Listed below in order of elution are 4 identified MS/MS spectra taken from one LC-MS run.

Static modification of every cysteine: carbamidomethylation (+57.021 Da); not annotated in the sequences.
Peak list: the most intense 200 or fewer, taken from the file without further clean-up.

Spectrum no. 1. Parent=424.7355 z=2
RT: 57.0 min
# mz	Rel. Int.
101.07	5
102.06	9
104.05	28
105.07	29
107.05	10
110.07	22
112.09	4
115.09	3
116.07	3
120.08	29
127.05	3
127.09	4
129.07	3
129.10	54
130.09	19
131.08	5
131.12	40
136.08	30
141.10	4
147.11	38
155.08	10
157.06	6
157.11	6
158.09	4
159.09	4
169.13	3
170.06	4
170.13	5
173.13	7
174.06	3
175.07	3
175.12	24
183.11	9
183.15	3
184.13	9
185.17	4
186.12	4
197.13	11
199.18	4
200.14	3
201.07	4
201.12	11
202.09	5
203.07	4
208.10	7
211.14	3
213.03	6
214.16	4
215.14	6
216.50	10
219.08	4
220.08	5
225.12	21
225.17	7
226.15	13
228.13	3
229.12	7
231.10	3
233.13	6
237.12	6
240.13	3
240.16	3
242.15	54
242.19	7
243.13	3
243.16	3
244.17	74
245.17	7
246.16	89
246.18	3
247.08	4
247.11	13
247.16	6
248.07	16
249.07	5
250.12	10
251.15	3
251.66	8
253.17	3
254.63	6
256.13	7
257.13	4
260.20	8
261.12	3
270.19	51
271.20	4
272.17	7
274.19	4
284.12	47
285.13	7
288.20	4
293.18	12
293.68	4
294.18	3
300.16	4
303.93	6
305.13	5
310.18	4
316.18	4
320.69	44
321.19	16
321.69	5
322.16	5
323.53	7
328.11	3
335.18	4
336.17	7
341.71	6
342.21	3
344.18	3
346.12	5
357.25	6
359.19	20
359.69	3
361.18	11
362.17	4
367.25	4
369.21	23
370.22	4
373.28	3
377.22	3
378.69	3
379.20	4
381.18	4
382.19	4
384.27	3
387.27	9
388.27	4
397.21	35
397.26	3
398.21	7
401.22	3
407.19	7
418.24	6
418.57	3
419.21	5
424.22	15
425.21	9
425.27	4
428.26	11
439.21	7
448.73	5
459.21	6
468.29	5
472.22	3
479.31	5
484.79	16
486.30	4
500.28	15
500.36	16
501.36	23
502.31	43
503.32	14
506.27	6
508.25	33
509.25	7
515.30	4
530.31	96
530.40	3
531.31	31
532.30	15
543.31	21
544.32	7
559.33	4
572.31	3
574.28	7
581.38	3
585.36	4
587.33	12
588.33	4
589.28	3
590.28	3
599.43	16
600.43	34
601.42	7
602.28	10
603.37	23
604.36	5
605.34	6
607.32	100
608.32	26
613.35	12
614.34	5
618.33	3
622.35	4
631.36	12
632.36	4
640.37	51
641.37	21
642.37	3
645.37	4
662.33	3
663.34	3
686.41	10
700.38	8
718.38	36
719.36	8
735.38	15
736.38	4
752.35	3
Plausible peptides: {"LQVFDAR": "almost certain"}
Modified residues: none; Molecular formula: C38H61N11O11; Mass error: +1.5 ppm; Explained intensity: 21%; Cleavages seen: 6 of 6
Peak labels: 607.32 -> y5+; 246.16 -> y2+; 242.15 -> b2+; 508.25 -> y4+; 120.08 -> imm. F; 608.32 -> y5+ M+1; 175.12 -> y1+; 225.12 -> b2-NH3+; 359.19 -> y6-H2O++; 735.38 -> y6+; 361.18 -> y3+; 509.25 -> y4+ M+1; 157.11 -> y1-H2O+; 254.63 -> y4++; 101.07 -> imm. Q; 112.09 -> imm. R-NH3; 158.09 -> y1-NH3+; 362.17 -> internal VFD; 214.16 -> a2+; 736.38 -> y6+ M+1; 359.69 -> y6-H2O++ M+1; 243.16 -> b2+ M+1
Likely interfering peptide: RIPYTPGEIPK [z=3] - 147.11 -> y1+; 244.17 -> y2+; 270.19 -> b2+; 357.25 -> y3+; 367.25 -> b3+; 486.30 -> y4+; 530.31 -> b4+; 543.31 -> y5+; 631.36 -> b5+; 640.37 -> y6+

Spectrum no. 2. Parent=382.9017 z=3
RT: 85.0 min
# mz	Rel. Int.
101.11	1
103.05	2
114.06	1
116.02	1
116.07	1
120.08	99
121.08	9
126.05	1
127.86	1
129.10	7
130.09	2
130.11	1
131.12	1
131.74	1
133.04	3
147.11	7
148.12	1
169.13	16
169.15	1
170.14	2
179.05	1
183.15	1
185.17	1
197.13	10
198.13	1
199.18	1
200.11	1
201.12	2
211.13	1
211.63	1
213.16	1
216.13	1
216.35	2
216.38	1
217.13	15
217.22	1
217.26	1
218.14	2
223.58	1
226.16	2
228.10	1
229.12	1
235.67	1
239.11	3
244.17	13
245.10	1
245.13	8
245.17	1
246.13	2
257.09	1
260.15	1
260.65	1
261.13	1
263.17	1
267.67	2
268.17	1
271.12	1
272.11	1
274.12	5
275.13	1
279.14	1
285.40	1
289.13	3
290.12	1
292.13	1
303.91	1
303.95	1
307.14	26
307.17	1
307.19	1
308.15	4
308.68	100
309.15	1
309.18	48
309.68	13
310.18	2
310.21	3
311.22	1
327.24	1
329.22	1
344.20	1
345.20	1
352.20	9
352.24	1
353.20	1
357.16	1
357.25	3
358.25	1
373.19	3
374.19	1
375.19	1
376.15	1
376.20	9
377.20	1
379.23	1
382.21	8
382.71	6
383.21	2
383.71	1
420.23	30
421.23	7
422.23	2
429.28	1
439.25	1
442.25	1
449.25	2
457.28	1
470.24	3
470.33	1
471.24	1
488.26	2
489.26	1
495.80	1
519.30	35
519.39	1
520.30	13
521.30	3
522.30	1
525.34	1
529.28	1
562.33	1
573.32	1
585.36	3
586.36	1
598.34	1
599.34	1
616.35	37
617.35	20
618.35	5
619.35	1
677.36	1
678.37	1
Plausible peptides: {"THLPIDLLPK": "highly likely"}
Modified residues: none; Molecular formula: C54H91N13O14; Mass error: +2.1 ppm; Explained intensity: 9%; Cleavages seen: 8 of 9; From protein: Sulfotransferase 1B1 (Sult1b1, Q9QWG7); Taxon: Mus musculus
Peak labels: 244.17 -> y2+; 352.20 -> b3+; 147.11 -> y1+; 129.10 -> y1-H2O+; 585.36 -> y5+; 239.11 -> b2+; 357.25 -> y3+; 130.09 -> y1-NH3+; 226.16 -> y2-H2O+; 449.25 -> b4+; 677.36 -> b6+; 586.36 -> y5+ M+1; 353.20 -> b3+ M+1; 245.17 -> y2+ M+1; 470.33 -> y4+; 101.11 -> imm. K; 130.11 -> y1-H2O+ M+1; 562.33 -> b5+; 678.37 -> b6+ M+1; 358.25 -> y3+ M+1; 148.12 -> y1+ M+1; 235.67 -> y4++

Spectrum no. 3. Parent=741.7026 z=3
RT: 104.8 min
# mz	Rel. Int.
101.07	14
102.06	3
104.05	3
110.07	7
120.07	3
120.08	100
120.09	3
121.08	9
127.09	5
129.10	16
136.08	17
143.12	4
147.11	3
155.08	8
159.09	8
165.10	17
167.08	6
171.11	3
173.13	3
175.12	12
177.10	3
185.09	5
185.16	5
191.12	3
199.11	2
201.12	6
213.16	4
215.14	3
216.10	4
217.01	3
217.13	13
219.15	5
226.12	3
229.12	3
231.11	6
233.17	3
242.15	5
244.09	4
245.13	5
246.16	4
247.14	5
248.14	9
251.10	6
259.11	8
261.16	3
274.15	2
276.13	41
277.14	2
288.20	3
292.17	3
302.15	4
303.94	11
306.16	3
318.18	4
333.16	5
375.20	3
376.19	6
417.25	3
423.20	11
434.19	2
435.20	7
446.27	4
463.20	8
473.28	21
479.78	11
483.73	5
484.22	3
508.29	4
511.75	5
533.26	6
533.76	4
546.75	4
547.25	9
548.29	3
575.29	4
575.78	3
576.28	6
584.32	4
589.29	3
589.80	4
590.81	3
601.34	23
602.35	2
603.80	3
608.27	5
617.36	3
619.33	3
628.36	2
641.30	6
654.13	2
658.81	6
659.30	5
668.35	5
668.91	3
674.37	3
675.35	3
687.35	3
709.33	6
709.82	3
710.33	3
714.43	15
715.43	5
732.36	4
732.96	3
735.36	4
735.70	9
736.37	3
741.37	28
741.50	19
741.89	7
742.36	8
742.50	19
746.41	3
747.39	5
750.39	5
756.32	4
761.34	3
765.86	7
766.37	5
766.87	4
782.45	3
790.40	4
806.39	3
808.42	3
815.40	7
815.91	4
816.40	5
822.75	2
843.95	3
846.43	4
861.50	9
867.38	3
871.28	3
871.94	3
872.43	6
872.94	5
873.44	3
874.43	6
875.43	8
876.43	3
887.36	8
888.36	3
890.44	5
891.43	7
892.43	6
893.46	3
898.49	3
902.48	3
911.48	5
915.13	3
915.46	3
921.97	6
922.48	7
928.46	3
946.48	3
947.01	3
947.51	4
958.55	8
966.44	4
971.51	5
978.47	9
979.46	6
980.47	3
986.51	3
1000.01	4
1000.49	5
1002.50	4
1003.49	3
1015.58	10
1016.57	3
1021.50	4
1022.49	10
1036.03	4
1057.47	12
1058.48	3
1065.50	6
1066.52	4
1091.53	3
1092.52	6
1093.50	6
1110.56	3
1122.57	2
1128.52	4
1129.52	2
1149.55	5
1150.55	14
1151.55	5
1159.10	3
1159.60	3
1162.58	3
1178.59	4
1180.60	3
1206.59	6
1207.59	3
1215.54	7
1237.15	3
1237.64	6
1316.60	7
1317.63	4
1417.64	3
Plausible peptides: {"QFGFIVLTTSAGIMDHEEAR isolated at M+1": "highly likely"}
Modified residues: none; Molecular formula: C98H152N26O31S; Explained intensity: 34%; Cleavages seen: 16 of 19
Peak labels: 120.08 -> imm. F; 276.13 -> b2+; 741.37 -> p+++; 101.07 -> a1+; 175.12 -> y1+; 1057.47 -> y9+; 121.08 -> imm. F M+1; 735.70 -> p-NH3+++; 248.14 -> a2+; 887.36 -> y7+; 463.20 -> b4-NH3+; 259.11 -> b2-NH3+; 1215.54 -> y11+; 110.07 -> imm. H; 1316.60 -> y12+; 815.40 -> y15++; 765.86 -> y14++; 641.30 -> y5+; 658.81 -> y12++; 709.33 -> y13++; 576.28 -> b5-NH3+; 608.27 -> y11++; 242.15 -> internal AGI; 766.37 -> y14++ M+1; 333.16 -> b3+; 735.36 -> p-H2O+++; 575.29 -> b5-H2O+; 246.16 -> y2+; 1128.52 -> y10+; 302.15 -> internal GIM; 216.10 -> internal SAG; 766.87 -> y14++ M+2; 318.18 -> internal GFI; 756.32 -> y6+; 888.36 -> y7+ M+1; 1058.48 -> y9+ M+1; 1417.64 -> y13+; 709.82 -> y13++ M+1; 710.33 -> y13++ M+2; 871.94 -> y16++; 102.06 -> imm. E; 375.20 -> y3+; 806.39 -> y15-H2O++; 674.37 -> b6-H2O+; 104.05 -> imm. M; 417.25 -> internal GFIV; 675.35 -> b6-NH3+; 1129.52 -> y10+ M+1; 277.14 -> b2+ M+1

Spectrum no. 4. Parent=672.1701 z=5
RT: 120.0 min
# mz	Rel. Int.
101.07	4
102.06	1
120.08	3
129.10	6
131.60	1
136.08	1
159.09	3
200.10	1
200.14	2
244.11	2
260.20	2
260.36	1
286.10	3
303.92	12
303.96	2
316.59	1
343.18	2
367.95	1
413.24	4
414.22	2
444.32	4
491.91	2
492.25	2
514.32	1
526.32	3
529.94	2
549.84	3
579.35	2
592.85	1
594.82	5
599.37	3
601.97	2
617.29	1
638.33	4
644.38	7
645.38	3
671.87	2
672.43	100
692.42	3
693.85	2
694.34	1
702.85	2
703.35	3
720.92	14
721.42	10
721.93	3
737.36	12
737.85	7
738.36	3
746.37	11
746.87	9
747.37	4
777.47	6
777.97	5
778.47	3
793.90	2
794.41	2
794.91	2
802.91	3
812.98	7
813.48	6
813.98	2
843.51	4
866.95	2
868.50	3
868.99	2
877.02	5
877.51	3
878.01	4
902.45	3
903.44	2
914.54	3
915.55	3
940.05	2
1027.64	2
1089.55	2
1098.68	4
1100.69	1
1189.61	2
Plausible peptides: {"GSKFFNHLSAVSESIQALGWVALAAKPGPFVK": "almost certain"}
Modified residues: none; Molecular formula: C158H242N40O41; Mass error: +1.8 ppm; Explained intensity: 56%; Cleavages seen: 16 of 31; From protein: Adenylyl cyclase-associated protein 1 (Cap1, P40124); Taxon: Mus musculus
Peak labels: 720.92 -> y14++; 737.36 -> b14-H2O++; 746.37 -> b14++; 721.42 -> y14++ M+1; 746.87 -> b14++ M+1; 737.85 -> b14-H2O++ M+1; 644.38 -> y6+; 812.98 -> y16++; 777.47 -> y15++; 813.48 -> y16++ M+1; 129.10 -> y1-H2O+; 877.02 -> y17++; 594.82 -> b11++; 777.97 -> y15++ M+1; 101.07 -> imm. Q; 1098.68 -> y11+; 747.37 -> b14++ M+2; 843.51 -> y8+; 638.33 -> b12++; 778.47 -> y15++ M+2; 159.09 -> imm. W; 868.50 -> y17-NH3++; 802.91 -> b15++; 703.35 -> b13++ M+1; 877.51 -> y17++ M+1; 120.08 -> imm. F; 721.93 -> y14++ M+2; 915.55 -> y9+ M+1; 914.54 -> y9+; 599.37 -> y12++; 692.42 -> y13++; 645.38 -> y6+ M+1; 902.45 -> b17++; 549.84 -> y11++; 702.85 -> b13++; 794.91 -> b15-H2O++ M+2; 1027.64 -> y10+; 793.90 -> b15-H2O++; 244.11 -> internal GW; 794.41 -> b15-H2O++ M+1; 866.95 -> b16++; 414.22 -> internal GWVA; 813.98 -> y16++ M+2; 601.97 -> b17+++; 693.85 -> b13-H2O++; 343.18 -> internal GWV; 1089.55 -> b10+; 200.14 -> internal AK; 102.06 -> imm. E; 694.34 -> b13-NH3++; 200.10 -> internal QA; 514.32 -> y10++

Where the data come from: The sample was obtained from Mus musculus. Recorded for this sample: genotype: wild type; health: healthy. The peptides come from proteins digested with trypsin. Mass spectrometer Q Exactive HF-X, fragmentation HCD.